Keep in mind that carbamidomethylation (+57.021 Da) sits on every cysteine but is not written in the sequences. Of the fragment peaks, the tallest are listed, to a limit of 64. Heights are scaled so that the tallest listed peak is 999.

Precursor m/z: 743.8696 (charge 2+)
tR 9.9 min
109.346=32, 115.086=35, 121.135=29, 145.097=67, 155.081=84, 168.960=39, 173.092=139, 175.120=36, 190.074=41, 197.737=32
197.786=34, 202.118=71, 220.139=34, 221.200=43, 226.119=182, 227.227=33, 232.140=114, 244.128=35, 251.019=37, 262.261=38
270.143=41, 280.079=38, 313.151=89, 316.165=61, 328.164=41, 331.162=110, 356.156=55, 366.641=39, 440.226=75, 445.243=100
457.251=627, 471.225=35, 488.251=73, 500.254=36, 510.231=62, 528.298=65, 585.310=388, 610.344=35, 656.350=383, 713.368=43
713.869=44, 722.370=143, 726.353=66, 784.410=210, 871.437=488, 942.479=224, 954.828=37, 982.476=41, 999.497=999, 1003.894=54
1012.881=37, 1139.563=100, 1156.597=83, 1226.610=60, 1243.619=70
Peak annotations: y1+ +R at 175.120 | y2+ +G at 232.140 | y4+ +PQ at 457.251 | y5+ +A at 528.298 | y6+ +G at 585.310 | y7+ +A at 656.350 | y8+ +Q at 784.410 | y9+ +S at 871.437 | y10+ +A at 942.479 | y11+ +G at 999.497 | y11++ at 500.254 | y12+ +R[Deamidated] at 1156.597 | y13+ +S at 1243.619 | b2+ +AT at 173.092 | b3+ +A at 244.128 | b4+ +S at 331.162 | b5+ +R[Deamidated] at 488.251 | y4-NH3+ at 440.226 | y11-NH3+ at 982.476 | y12-NH3+ at 1139.563 | y13-NH3+ at 1226.610 | b2-H2O+ at 155.081 | b3-H2O+ at 226.119 | b4-H2O+ at 313.151 | b5-NH3+ at 471.225 | a2+ at 145.097 | internal ASR[Deamidated] at 316.165 | internal QAGA at 328.164
Possible peptides:
#1 ATASR[Deamidated]GASQAGAPQGR 99%
Chemical formula: C58H99N23O23
Calculated monoisotopic mass: 1485.7284 Da
Precursor mass error: -2.5 ppm
Protein match: Gelsolin (GSN, P06396)
Location: 28-43
Order taken from the database: A1-T2, P13-Q14

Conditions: organism=Homo sapiens. Fragment ions were generated by HCD.